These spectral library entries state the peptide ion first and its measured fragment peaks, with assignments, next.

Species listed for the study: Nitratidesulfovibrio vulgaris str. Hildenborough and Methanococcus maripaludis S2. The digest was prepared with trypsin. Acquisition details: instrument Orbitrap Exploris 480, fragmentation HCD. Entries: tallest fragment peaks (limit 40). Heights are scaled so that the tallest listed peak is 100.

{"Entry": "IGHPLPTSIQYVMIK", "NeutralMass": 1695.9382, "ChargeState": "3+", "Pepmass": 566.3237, "msms": [[101.071, 17, "Q immonium"], [110.071, 18, "H immonium"], [120.081, 10], [129.103, 25, "y1-H2O"], [130.087, 11, "y1-NH3"], [136.076, 22, "Y immonium"], [147.113, 25, "y1"], [173.129, 17], [175.119, 10], [217.135, 13], [260.198, 23, "y2"], [263.140, 15, "int YV"], [308.173, 37, "b3"], [374.174, 16], [382.213, 20], [384.214, 10], [391.247, 37], [393.222, 24, "b8-H2O++"], [394.176, 13], [405.223, 13, "b4"], [490.311, 41, "y4"], [518.312, 63, "b5"], [548.229, 10], [653.372, 84, "y5"], [698.399, 20, "b7-H2O"], [716.416, 12, "b7"], [723.919, 19], [724.412, 15], [763.419, 13], [764.406, 51, "y6-NH3"], [767.421, 17, "b14-NH3++"], [775.442, 10], [781.430, 100, "y6"], [785.434, 69, "b8-H2O"], [803.445, 60, "b8"], [888.483, 19], [894.523, 13, "y7"], [898.526, 12, "b9-H2O"], [916.523, 15, "b9"], [981.543, 16, "y8"]]}
Probability: 99%

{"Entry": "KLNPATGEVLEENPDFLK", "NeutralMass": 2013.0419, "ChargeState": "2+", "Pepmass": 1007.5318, "msms": [[111.952, 35], [112.007, 33], [129.102, 53, "y1-H2O"], [147.113, 28, "y1"], [198.124, 24], [212.103, 22, "int NP"], [213.087, 21, "int PD"], [242.186, 17, "b2"], [260.198, 29, "y2"], [311.208, 30], [338.219, 37, "b3-H2O"], [339.203, 61, "b3-NH3"], [356.230, 98, "b3"], [360.156, 22, "int PDF"], [407.266, 54, "y3"], [524.320, 30, "b5"], [619.345, 100, "y5"], [625.370, 38, "b6"], [698.357, 17, "b13++"], [733.389, 44, "y6"], [811.434, 31, "b8"], [829.919, 50, "y15++"], [862.432, 42, "y7"], [877.934, 18, "b16++"], [886.939, 27, "y16++"], [910.503, 40, "b9"], [991.474, 50, "y8"], [998.525, 41, "p-H2O++"], [999.022, 61, "p-NH3++"], [1023.583, 32, "b10"], [1104.559, 57, "y9"], [1152.625, 29, "b11"], [1203.631, 36, "y10"], [1281.663, 34, "b12"], [1389.696, 71, "y12"], [1395.717, 58, "b13"], [1490.743, 50, "y13"], [1607.793, 20, "b15"], [1658.838, 99, "y15"], [1660.778, 18]]}
Probability: 99%

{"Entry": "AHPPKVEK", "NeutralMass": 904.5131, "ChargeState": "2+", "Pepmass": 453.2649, "msms": [[110.072, 6, "H immonium"], [129.103, 3, "y1-H2O"], [130.087, 1, "y1-NH3"], [136.088, 4], [147.113, 2, "y1"], [158.093, 1], [164.083, 2], [166.062, 9], [175.120, 4], [181.109, 17, "a2"], [192.078, 19], [209.104, 61, "b2"], [226.156, 2, "int PK"], [263.115, 2], [323.209, 3, "int PPK"], [349.217, 5, "y6++"], [375.227, 1, "y3"], [404.268, 2], [417.747, 3, "y7++"], [422.278, 4, "int PPKV"], [423.691, 1], [427.223, 2], [435.202, 1], [444.705, 7], [471.235, 2], [503.321, 2, "y4"], [551.321, 6, "int PPKVE"], [569.332, 8], [600.374, 8, "y5"], [602.278, 1], [679.417, 8, "y6-H2O"], [697.427, 100, "y6"], [697.535, 2], [703.326, 2], [731.316, 3], [732.310, 1], [749.328, 3], [846.386, 1]]}
Probability: 99%